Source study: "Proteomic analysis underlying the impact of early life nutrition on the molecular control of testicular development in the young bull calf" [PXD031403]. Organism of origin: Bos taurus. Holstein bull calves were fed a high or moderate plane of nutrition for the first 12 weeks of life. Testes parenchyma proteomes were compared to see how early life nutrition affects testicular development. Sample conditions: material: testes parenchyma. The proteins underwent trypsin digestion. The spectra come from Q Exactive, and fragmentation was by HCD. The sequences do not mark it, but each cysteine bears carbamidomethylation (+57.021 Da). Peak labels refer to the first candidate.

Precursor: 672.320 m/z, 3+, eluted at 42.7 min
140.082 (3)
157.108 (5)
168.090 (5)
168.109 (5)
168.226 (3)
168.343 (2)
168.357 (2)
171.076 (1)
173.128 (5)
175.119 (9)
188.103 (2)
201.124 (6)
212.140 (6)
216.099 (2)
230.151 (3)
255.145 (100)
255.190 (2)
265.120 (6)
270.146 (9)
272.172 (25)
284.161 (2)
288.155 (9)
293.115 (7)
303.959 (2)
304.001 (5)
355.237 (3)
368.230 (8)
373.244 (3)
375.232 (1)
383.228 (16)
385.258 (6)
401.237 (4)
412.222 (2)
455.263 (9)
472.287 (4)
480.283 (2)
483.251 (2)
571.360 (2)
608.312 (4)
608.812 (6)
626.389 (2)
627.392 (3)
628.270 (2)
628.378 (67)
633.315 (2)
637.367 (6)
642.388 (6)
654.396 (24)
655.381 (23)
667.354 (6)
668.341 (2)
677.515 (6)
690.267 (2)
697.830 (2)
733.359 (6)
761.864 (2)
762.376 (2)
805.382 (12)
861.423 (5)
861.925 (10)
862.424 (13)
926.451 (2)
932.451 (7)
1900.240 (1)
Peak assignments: 175.119 = y1+ | 375.232 = y3+ | 633.315 = y10++ | 697.830 = y11++ | 761.864 = y12++ | 805.382 = y13++ | 861.925 = y14++ | 926.451 = y15++ | 293.115 = b2+ | 157.108 = y1-H2O+ | 265.120 = a2+ | 862.424 = y14++ isotope
Ranking:
  YEISQEAYEQRQDSIR: 0.90
Modifications: none; Elemental formula: C85H131N25O32; Intensity explained: 14%; Species: Bos taurus; Precursor neutral mass: 2013.938 Da